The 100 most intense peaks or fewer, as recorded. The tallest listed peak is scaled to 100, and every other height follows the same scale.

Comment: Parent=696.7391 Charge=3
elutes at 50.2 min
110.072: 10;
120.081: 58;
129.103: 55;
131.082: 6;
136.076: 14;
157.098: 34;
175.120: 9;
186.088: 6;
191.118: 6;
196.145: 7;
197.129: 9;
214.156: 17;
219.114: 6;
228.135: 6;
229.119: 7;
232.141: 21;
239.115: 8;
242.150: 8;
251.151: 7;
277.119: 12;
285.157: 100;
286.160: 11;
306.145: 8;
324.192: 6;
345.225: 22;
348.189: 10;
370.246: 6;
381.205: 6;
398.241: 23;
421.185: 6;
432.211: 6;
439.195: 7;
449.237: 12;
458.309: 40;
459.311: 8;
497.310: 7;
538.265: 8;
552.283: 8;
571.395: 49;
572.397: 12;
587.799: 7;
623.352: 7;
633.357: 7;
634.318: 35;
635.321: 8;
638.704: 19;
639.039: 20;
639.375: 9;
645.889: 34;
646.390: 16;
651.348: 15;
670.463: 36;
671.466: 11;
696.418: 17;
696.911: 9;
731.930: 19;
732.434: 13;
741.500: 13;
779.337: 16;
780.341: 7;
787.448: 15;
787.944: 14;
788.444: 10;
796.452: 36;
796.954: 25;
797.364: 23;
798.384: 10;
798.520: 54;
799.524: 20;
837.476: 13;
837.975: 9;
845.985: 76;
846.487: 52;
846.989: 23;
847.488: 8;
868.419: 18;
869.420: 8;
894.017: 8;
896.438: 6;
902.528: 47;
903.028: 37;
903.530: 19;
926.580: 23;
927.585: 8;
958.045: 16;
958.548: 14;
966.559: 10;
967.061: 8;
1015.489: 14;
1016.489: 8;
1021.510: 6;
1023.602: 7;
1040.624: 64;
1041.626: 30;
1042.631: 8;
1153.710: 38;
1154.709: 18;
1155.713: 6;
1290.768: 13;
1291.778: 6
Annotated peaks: 175.120: y1 +R, 232.141: y2 +G, 345.225: y3 +L, 458.309: y4 +L, 571.395: y5 +I, 670.463: y6 +V, 741.500: y7 +A, 798.520: y8 +G, 926.580: y9 +Q, 1040.624: y10 +N, 1153.710: y11 +L, 1290.768: y12 +H, 645.889: y12 2+, 731.930: y14 2+ +AT, 796.452: y15 2+ +E, 845.985: y16 2+ +V, 902.528: y17 2+ +I, 966.559: y18 2+ +Q, 157.098: b2 +GV, 285.157: b3 +Q, 398.241: b4 +I, 497.310: b5 +V, 1023.602: y10-NH3, 787.448: y15-H2O 2+, 837.476: y16-NH3 2+, 894.017: y17-NH3 2+, 958.045: y18-NH3 2+, 129.103: a2, 370.246: a4, 186.088: int. QG, 214.156: int. QI-CO, 228.135: int. VQ, 229.119: int. VE, 239.115: int. TH, 242.150: int. QI, 251.151: int. HL, 439.195: int. EATH, 110.072: H immonium, 286.160: b3 iso1, 459.311: y4 iso1, 572.397: y5 iso1, 646.390: y12 2+ iso1, 671.466: y6 iso1, 732.434: y14 2+ iso1, 787.944: y15-H2O 2+ iso1, 788.444: y15-H2O 2+ iso2, 796.954: y15 2+ iso1, 799.524: y8 iso1, 837.975: y16-NH3 2+ iso1, 846.487: y16 2+ iso1, 846.989: y16 2+ iso2, 847.488: y16 2+ iso3, 903.028: y17 2+ iso1, 903.530: y17 2+ iso2, 927.585: y9 iso1, 958.548: y18-NH3 2+ iso1, 967.061: y18 2+ iso1, 1041.626: y10 iso1, 1042.631: y10 iso2, 1154.709: y11 iso1, 1155.713: y11 iso2, 1291.778: y12 iso1
Best candidate: GVQIVEATHLNQGAVILLGR
Confidence: 0.99
Lower-ranked matches: none in contention
PTMs: none; Elemental formula: C92H158N28O27; Share of listed intensity explained: 75%
Further peaks fit a co-eluting peptide: SC[Carbamidomethyl]MSGYNGTIFAYGQTGSGK, 3+, precursor 695.98. Ions: 348.189: y4, 449.237: y5, 634.318: y7, 868.419: y9, 1015.489: y10

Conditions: Sampled organism(s): Homo sapiens. Fragmentation was done with HCD.